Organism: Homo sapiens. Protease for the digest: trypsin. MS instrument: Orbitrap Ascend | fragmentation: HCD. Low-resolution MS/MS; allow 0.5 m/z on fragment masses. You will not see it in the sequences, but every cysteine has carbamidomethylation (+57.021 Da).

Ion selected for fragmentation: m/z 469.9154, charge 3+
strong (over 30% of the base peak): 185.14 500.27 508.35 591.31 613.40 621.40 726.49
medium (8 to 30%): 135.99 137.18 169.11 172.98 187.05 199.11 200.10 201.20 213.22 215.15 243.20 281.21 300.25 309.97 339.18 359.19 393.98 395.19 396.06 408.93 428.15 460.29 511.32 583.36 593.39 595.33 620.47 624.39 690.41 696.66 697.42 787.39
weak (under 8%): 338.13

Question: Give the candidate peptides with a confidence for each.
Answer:
* IR[Label:13C(6)15N(4)]DLLPVMCDR[Label:13C(6)15N(4)] (prob. 0.99)

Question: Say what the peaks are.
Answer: 185.14 y1, 300.25 y2, 395.19 b3, 460.29 y3, 508.35 b4, 591.31 y4, 621.40 b5, 690.41 y5, 787.39 y6

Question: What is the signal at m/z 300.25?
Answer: What appears at m/z 300.25 is y2, namely the last 2 residues (DR), charge 1+.